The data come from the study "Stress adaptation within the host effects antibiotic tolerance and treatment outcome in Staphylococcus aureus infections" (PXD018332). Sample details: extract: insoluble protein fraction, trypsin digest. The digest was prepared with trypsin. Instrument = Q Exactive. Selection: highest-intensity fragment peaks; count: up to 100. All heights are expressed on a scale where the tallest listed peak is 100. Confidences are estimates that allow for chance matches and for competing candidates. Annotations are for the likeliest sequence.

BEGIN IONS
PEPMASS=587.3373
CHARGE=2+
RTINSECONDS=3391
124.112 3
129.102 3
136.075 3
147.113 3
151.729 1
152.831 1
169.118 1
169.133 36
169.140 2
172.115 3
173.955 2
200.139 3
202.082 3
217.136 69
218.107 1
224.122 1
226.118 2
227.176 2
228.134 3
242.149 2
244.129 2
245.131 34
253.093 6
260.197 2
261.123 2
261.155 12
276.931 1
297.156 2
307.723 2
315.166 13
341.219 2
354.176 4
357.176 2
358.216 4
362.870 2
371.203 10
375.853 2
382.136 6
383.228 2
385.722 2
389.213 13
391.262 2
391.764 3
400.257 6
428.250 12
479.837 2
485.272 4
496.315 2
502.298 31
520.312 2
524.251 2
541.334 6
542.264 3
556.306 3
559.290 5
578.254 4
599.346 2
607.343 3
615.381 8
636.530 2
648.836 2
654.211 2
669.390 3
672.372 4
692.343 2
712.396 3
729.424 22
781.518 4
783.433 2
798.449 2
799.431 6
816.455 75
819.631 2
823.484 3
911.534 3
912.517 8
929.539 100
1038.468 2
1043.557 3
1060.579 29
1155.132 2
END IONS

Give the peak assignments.
129.10 [y1-H2O]; 147.11 [y1]; 200.14 [internal NI-CO]; 202.08 [internal SN]; 217.14 [a2]; 227.18 [internal IL]; 228.13 [internal NI]; 242.15 [internal LQ]; 244.13 [y2-NH3]; 245.13 [b2]; 261.16 [y2]; 297.16 [internal LSN-H2O]; 315.17 [internal LSN]; 341.22 [internal NIL]; 358.22 [b3]; 371.20 [y3-H2O]; 389.21 [y3]; 428.25 [internal LSNI]; 485.27 [y4-NH3]; 502.30 [y4]; 542.26 [b5-NH3]; 559.29 [b5]; 615.38 [y5]; 672.37 [b6]; 712.40 [y6-NH3]; 729.42 [y6]; 798.45 [y7-H2O]; 799.43 [y7-NH3]; 816.46 [y7]; 911.53 [y8-H2O]; 912.52 [y8-NH3]; 929.54 [y8]; 1043.56 [y9-NH3]; 1060.58 [y9]

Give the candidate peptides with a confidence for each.
IMLSNILQNK
Confidence: 99%
Other possibilities: n/a
Likely interfering peptide: DHEPVLDETISPYLK [z=3] - 253.09 [b2]; 260.20 [y2]; 382.14 [b3]; 520.31 [y4]; 578.25 [b5]; 607.34 [y5]